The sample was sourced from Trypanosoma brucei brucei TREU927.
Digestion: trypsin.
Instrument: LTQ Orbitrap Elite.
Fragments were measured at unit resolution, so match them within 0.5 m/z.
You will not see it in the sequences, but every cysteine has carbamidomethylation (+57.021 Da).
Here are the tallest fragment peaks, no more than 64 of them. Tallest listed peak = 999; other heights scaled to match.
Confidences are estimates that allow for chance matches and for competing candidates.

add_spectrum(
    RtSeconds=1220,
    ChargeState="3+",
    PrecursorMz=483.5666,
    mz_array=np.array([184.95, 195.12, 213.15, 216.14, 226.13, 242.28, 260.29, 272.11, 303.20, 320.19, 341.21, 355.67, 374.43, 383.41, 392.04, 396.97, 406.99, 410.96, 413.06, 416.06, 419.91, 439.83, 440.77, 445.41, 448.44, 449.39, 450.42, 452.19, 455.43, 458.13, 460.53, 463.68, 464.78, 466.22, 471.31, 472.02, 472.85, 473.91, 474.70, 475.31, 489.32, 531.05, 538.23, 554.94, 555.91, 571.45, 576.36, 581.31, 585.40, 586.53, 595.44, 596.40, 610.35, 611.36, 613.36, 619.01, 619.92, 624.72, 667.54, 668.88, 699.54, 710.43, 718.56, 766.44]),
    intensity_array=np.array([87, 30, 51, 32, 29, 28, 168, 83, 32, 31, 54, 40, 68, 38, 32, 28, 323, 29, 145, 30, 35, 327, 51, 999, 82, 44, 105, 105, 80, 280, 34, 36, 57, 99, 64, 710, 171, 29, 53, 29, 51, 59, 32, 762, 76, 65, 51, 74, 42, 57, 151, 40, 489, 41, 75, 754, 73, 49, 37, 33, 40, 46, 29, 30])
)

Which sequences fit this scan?
DPQMVMSRDELK
ID confidence: 0.99

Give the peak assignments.
213.15  b2
260.29  y2
341.21  b3
413.06  y10+++
439.83  y7++
445.41  y11+++
472.02  b4
472.85  b4 iso1
554.94  y9++
571.45  b5
595.44  b10++
619.01  y10++

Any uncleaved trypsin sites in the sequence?
1, on the C-terminal side of R8.

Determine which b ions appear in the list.
b2, b3, b4, b5 and b10.

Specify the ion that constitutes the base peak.
The ion y11+++ gives the peak at m/z 445.41; it corresponds to the last 11 residues (PQMVMSRDELK), charge 3+.